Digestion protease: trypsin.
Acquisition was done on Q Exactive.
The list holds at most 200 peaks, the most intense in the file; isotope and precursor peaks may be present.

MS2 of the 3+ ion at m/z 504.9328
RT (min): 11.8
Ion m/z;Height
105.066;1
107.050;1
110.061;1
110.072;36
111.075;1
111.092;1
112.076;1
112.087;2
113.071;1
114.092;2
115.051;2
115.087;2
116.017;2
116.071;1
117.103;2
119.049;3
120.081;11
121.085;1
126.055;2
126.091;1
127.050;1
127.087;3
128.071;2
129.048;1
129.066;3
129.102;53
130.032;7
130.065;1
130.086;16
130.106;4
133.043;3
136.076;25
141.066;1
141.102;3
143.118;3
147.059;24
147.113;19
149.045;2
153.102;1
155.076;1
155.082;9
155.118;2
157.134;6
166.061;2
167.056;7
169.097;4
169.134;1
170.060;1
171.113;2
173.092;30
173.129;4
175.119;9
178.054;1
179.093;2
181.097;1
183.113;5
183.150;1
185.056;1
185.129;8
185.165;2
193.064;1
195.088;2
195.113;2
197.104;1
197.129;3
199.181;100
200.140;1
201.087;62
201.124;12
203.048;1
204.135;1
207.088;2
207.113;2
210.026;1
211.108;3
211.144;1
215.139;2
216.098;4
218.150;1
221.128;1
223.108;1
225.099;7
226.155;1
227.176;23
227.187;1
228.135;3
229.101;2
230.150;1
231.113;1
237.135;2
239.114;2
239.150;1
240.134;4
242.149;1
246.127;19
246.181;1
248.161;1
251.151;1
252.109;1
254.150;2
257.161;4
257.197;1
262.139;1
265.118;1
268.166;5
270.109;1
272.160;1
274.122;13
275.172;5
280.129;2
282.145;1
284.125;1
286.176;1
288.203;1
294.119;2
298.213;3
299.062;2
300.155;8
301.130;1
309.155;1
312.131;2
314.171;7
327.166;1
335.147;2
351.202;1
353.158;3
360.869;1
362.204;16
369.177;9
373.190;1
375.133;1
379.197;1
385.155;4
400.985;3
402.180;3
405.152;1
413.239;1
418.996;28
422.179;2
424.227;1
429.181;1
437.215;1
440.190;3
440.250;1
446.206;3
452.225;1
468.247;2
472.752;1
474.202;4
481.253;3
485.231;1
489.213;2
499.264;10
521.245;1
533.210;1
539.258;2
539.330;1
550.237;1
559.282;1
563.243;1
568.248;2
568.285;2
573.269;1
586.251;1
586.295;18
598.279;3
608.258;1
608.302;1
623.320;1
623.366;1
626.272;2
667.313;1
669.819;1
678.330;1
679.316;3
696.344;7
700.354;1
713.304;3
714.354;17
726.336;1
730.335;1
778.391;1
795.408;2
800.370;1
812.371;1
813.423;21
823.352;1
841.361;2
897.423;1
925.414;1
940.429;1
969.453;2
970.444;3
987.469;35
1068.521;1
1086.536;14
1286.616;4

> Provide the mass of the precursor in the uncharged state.
1511.777 Da, the result of (m/z minus 1.00728) times 3.

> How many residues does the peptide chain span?
A total of 13 residues.

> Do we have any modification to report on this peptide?
Yes, list propionamide on C6.

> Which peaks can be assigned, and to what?
m/z 147.113: y1
m/z 275.172: y2
m/z 362.204: y3
m/z 499.264: y4
m/z 586.295: y5
m/z 714.354: y6
m/z 813.423: y7
m/z 987.469: y8
m/z 1086.536: y9
m/z 1286.616: y11
m/z 700.354: y12(2+)
m/z 227.176: b2
m/z 298.213: b3
m/z 129.102: y1-18
m/z 130.086: y1-17
m/z 257.161: y2-18
m/z 173.092: y3-17(2+)
m/z 481.253: y4-18
m/z 568.285: y5-18
m/z 696.344: y6-18
m/z 795.408: y7-18
m/z 969.453: y8-18
m/z 970.444: y8-17
m/z 485.231: y8-18(2+)
m/z 1068.521: y9-18
m/z 199.181: a2
m/z 157.134: int. IA-28
m/z 185.129: int. IA
m/z 197.104: int. SH-28
m/z 200.140: int. VQ-28
m/z 201.087: int. AE
m/z 207.088: int. SH-18
m/z 216.098: int. QS
m/z 225.099: int. SH
m/z 228.135: int. VQ
m/z 246.127: int. VC(pam)-28
m/z 274.122: int. VC(pam)
m/z 282.145: int. AEV-18
m/z 294.119: int. SHS-18
m/z 300.155: int. AEV
m/z 312.131: int. SHS
m/z 314.171: int. IAE
m/z 335.147: int. QSH-18
m/z 353.158: int. QSH
m/z 373.190: int. VC(pam)V
m/z 402.180: int. C(pam)VQ
m/z 413.239: int. IAEV
m/z 440.190: int. QSHS
m/z 452.225: int. VQSH
m/z 474.202: int. AEVC(pam)
m/z 489.213: int. C(pam)VQS
m/z 110.072: immonium H
m/z 111.075: immonium H M+1

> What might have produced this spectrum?
LIAEVC(pam)VQSHSQK
Conf.: 0.90

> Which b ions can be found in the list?
b2 and b3.

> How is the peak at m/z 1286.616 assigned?
The signal at m/z 1286.616 corresponds to y11, namely the last 11 residues (AEVCVQSHSQK), charge 1+.